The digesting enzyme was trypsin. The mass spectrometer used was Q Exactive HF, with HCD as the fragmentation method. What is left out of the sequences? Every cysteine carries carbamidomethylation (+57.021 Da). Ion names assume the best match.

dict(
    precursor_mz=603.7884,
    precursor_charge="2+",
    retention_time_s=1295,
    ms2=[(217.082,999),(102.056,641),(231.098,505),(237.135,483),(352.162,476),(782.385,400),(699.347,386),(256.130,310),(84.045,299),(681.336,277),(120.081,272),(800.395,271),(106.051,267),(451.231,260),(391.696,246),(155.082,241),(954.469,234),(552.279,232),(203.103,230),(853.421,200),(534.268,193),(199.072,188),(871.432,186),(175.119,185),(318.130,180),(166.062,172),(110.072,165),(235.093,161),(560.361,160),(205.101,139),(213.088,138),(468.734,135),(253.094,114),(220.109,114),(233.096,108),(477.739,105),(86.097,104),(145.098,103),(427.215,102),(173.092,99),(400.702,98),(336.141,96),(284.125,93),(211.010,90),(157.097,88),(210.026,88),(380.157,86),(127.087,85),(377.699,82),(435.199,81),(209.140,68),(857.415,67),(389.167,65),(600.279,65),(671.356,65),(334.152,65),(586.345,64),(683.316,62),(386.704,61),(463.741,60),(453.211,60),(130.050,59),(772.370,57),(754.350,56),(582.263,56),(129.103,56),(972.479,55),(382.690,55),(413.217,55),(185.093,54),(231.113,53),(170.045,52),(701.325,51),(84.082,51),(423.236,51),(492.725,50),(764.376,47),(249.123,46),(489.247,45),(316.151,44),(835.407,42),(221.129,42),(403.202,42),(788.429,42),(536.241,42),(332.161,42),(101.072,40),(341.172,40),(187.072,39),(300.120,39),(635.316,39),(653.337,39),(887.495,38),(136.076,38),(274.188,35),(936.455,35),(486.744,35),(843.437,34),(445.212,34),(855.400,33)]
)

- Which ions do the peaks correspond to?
  106.051: y1; 235.093: y2; 336.141: y3; 237.135: b2; 352.162: b3; 451.231: b4; 552.279: b5; 699.347: b6; 800.395: b7; 400.702: b7^2; 871.432: b8; 972.479: b9; 486.744: b9^2; 217.082: y2-H2O; 318.130: y3-H2O; 389.167: y4-H2O; 334.152: b3-H2O; 534.268: b5-H2O; 681.336: b6-H2O; 341.172: b6-H2O^2; 782.385: b7-H2O; 391.696: b7-H2O^2; 853.421: b8-H2O; 427.215: b8-H2O^2; 954.469: b9-H2O; 477.739: b9-H2O^2; 209.140: a2; 423.236: a4; 671.356: a6; 843.437: a8; 145.098: int TA-CO; 155.082: int TA-H2O; 173.092: int TA; 203.103: int TE-CO; 213.088: int TE-H2O; 221.129: int TF-CO; 231.098: int TE; 231.113: int TF-H2O; 249.123: int TF; 253.094: int HD; 316.151: int DVT; 453.211: int HDVT; 84.045: imm E-H2O; 102.056: imm E; 110.072: imm H; 120.081: imm F

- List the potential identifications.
  VHDVTFTATES - firm

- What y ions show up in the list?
  y1, y2 and y3.

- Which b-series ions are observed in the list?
  b2, b3, b4, b5, b6, b7, b8 and b9.